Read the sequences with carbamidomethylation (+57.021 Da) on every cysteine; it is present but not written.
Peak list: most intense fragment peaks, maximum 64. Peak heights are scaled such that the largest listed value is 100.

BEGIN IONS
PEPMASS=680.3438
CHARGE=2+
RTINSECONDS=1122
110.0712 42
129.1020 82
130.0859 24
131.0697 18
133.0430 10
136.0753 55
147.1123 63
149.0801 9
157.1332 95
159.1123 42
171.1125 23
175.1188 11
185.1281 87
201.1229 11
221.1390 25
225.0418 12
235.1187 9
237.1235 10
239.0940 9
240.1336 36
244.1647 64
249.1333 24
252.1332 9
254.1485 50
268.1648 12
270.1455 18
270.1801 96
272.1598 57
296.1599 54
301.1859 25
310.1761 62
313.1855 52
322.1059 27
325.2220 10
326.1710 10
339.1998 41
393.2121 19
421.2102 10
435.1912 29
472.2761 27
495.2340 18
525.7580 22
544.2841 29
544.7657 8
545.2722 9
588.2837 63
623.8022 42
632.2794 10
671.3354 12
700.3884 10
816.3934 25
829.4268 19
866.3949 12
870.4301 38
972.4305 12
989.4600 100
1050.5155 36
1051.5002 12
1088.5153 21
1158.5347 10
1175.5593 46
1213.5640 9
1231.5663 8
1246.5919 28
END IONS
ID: LASVCERPHYK
Probability correct: 99%
Modifications: only the fixed ones; Molecular formula: C59H94N18O17S; Mass error: -2.5 ppm; Matched intensity: 62%; Backbone bonds with an ion: 9 of 10; Source protein: Exportin-2 (CSE1L, P55060); Protein's organism: Homo sapiens
Assignments: 110.0712 -> H immonium | 129.1020 -> y1-H2O | 130.0859 -> y1-NH3 | 133.0430 -> C(cam) immonium | 136.0753 -> Y immonium | 147.1123 -> y1 | 157.1332 -> a2 | 185.1281 -> b2 | 235.1187 -> int. PH | 244.1647 -> a3 | 254.1485 -> b3-H2O | 272.1598 -> b3 | 310.1761 -> y2 | 495.2340 -> y7 2+ | 525.7580 -> b9 2+ | 544.2841 -> y4 | 544.7657 -> y8 2+ | 545.2722 -> y8 2+ isotope | 588.2837 -> y9 2+ | 623.8022 -> y10 2+ | 671.3354 -> precursor-H2O 2+ | 700.3884 -> y5 | 816.3934 -> b7 | 829.4268 -> y6 | 972.4305 -> y7-NH3 | 989.4600 -> y7 | 1050.5155 -> b9 | 1088.5153 -> y8 | 1158.5347 -> y9-NH3 | 1175.5593 -> y9 | 1213.5640 -> b10 | 1246.5919 -> y10

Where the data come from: The sample under study is from Homo sapiens. Experimental condition: run type: fraction series; strain: MHCC97H; material: cells; health: hepatocellular carcinoma; method: Q Exactive, data-dependent LC-MS/MS. Fragmentation method: HCD.